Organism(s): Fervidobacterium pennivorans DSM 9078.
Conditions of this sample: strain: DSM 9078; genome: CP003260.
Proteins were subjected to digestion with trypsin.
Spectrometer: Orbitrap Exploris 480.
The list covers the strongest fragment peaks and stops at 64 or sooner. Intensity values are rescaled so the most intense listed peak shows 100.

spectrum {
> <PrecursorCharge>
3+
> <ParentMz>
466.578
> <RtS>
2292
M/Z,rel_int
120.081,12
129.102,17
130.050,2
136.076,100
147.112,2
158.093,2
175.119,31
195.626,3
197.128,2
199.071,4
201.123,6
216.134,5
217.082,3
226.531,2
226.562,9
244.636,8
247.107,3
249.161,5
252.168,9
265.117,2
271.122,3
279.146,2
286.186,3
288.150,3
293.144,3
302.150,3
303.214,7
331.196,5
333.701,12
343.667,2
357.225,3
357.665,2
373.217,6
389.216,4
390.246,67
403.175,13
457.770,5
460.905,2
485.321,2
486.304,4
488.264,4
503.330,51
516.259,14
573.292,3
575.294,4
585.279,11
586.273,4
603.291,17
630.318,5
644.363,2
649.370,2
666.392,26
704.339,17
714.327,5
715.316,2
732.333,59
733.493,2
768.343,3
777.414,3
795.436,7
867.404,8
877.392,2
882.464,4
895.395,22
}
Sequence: MRDISEYLSKR
Probability: 99%
Monoisotopic mass: 1396.7133 Da; Explained intensity: 84%; Taxon: Fervidobacterium pennivorans; Measured neutral mass: 1396.712 Da
Assigned peaks: 136.076 [immonium Y], 390.246 [y3], 732.333 [b6], 503.330 [y4], 175.119 [y1], 666.392 [y5], 895.395 [b7], 704.339 [a6], 603.291 [b5], 516.259 [b4], 403.175 [b3], 333.701 [y5^2], 585.279 [b5-H2O], 252.168 [y4^2], 867.404 [a7], 795.436 [y6], 303.214 [y2], 373.217 [y3-NH3], 201.123 [internal IS], 216.134 [internal SK], 714.327 [b6-H2O], 486.304 [y4-NH3], 488.264 [a4], 199.071 [internal SE-H2O], 882.464 [y7], 389.216 [y6-H2O^2], 575.294 [a5], 288.150 [b2], 293.144 [b5-H2O^2], 286.186 [y2-NH3], 195.626 [y3^2], 217.082 [internal SE], 302.150 [b5^2], 271.122 [b2-NH3], 877.392 [b7-H2O], 649.370 [y5-NH3], 158.093 [y1-NH3], 357.665 [b6-H2O^2], 460.905 [p-NH3^3], 485.321 [y4-H2O]